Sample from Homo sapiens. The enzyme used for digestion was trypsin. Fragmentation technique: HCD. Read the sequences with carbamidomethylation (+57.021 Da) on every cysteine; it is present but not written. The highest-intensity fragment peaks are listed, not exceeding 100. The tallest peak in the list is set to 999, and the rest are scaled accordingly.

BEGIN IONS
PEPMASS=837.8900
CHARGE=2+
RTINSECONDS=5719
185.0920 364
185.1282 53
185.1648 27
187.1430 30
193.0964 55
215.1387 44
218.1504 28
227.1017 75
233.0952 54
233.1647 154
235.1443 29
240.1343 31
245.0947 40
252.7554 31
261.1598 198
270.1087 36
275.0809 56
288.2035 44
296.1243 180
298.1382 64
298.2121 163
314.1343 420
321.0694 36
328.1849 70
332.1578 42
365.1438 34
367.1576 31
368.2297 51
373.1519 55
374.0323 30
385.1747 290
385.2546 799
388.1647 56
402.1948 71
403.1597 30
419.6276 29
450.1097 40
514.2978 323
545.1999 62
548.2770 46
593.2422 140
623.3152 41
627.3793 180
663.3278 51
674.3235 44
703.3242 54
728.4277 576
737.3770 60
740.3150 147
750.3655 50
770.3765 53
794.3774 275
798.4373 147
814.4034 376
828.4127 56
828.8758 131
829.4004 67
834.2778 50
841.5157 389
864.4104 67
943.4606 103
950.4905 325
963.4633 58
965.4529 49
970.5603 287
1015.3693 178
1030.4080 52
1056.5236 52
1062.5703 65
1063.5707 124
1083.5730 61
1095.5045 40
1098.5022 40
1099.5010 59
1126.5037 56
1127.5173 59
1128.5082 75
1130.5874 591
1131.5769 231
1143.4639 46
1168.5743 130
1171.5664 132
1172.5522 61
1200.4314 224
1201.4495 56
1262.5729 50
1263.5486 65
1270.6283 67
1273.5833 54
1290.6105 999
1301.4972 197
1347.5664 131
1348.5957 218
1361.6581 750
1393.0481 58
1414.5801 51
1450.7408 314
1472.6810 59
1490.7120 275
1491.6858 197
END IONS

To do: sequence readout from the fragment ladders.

Given a precursor m/z of 837.8900 and a charge of 2+, the neutral mass equals 1673.765 Da.

With water plus a proton (19.018) as the starting point, the y ladder from the C-terminus reads:
y2 288.2035: +269.1857 = possibly L/I + R
y3 385.2546: +97.0511 = P
y4 514.2978: +129.0432 = maybe E
y5 627.3793: +113.0815 = L/I
y6 728.4277: +101.0484 = T
y7 841.5157: +113.0880 = L/I
y8 970.5603: +129.0446 = E
y9 1130.5874: +160.0271 = C(+57.02)
y10 1290.6105: +160.0231 = C(+57.02)
y11 1361.6581: +71.0476 = A
y12 1490.7120: +129.0539 = E
Interval from the last y ion to the full peptide (MH+): 184.06 = an unread stretch

b ions read from the N-terminal end; the starting point is a proton (1.007):
b2 185.0920: +184.0847 = possibly P + S
b3 314.1343: +129.0423 = E
b4 385.1747: +71.0404 = A
b5 545.1999: +160.0252 = C(+57.02)
b7 834.2778: +289.0779 = possibly C(+57.02) + E

The steps fix <184.0847>EACCELTL<129.0432>P<269.1857>, where a mass stands for residues that they leave open. L = Leu or Ile.

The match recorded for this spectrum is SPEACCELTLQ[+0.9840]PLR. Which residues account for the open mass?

- SP: calculated 184.085, observed 184.0847
- Q[+0.9840]: calculated 129.043, observed 129.0432
- LR: calculated 269.185, observed 269.1857
The peptide's calculated mass is 1673.775 Da.

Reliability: 99%
Ion assignments:
185.0920: b2
187.1430: internal LT-CO
215.1387: internal LT
227.1017: internal PE
288.2035: y2
296.1243: b3-H2O
298.1382: internal PEA
314.1343: b3
321.0694: internal CC
367.1576: b4-H2O
368.2297: y3-NH3
385.1747: b4
385.2546: y3
450.1097: internal CCE
514.2978: y4
545.1999: b5
627.3793: y5
728.4277: y6
794.3774: y13(2+)
828.8758: parent-H2O(2+)
834.2778: b7
841.5157: y7
970.5603: y8
1030.4080: b9-H2O
1130.5874: y9
1143.4639: b10-H2O
1273.5833: y10-NH3
1290.6105: y10
1361.6581: y11
1472.6810: y12-H2O
1490.7120: y12